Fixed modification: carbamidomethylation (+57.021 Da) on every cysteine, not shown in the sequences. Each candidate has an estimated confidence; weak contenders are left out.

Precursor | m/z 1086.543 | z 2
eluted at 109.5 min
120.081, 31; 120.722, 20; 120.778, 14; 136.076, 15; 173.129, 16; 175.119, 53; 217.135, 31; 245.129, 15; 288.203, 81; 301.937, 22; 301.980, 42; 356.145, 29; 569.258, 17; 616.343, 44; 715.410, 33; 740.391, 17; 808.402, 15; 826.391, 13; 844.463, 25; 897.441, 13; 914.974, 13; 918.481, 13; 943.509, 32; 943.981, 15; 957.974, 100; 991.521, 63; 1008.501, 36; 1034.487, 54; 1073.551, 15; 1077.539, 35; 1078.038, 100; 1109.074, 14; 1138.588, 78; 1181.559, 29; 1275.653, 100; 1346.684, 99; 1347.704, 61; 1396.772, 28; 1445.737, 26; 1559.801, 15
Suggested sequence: VGTPEENVAHFFEVAQEIR, secure
Modified residues: none
Elemental formula: C97H146N26O31
Calculated mass: 2171.0647 Da
Measured neutral mass: 2171.071 Da
What each peak is: 120.081 (imm(F)), 175.119 (y1), 288.203 (y2), 356.145 (int(PEE)), 569.258 (int(PEENV)), 616.343 (y5), 715.410 (y6), 826.391 (b8), 844.463 (y7), 897.441 (b9), 957.974 (y16++), 991.521 (y8), 1008.501 (y17++), 1034.487 (b10), 1077.539 (prec-H2O++), 1078.038 (prec-NH3++), 1138.588 (y9), 1181.559 (b11), 1275.653 (y10), 1346.684 (y11), 1445.737 (y12), 1559.801 (y13)

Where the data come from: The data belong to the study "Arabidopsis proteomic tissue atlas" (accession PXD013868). The sample derives from Arabidopsis thaliana. The proteins underwent trypsin digestion. The mass spectrometer used was Q Exactive HF, with HCD as the fragmentation method.